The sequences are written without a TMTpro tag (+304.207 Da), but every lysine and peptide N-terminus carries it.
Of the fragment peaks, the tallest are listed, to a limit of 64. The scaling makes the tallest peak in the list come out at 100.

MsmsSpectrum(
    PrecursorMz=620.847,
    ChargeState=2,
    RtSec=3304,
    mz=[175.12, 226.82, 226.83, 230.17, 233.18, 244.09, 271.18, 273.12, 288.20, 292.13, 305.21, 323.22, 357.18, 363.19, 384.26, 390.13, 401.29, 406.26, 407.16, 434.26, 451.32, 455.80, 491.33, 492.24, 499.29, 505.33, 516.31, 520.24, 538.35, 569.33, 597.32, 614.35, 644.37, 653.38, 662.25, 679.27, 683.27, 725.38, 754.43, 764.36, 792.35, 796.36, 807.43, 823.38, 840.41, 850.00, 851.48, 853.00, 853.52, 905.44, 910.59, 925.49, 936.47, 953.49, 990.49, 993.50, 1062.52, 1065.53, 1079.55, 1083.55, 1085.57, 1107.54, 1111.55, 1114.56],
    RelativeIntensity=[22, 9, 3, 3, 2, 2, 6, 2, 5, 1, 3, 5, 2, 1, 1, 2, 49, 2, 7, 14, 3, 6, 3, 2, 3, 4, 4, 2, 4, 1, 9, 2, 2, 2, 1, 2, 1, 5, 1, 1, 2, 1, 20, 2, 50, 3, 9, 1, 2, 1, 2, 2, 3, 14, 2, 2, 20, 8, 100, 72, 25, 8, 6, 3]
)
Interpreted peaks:
175.12 → y1 +R
288.20 → y2 +I
401.29 → y3 +I
516.31 → y4 +D
644.37 → y5 +Q
807.43 → y6 +Y
434.26 → b1 +E
597.32 → b2 +Y
725.38 → b3 +Q
840.41 → b4 +D
953.49 → b5 +I
271.18 → y2-NH3
384.26 → y3-NH3
499.29 → y4-NH3
823.38 → b4-NH3
406.26 → a1
569.33 → a2
925.49 → a5
357.18 → int. QDI
407.16 → int. YQD
520.24 → int. YQDI
305.21 → cleaved tag
Possible peptides: {"EYQDIIR": "99%"}
Mods: only the fixed ones
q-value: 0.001
Precursor neutral mass: 1239.679 Da

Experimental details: Cleaved with trypsin. Acquisition was done on Orbitrap Fusion Lumos.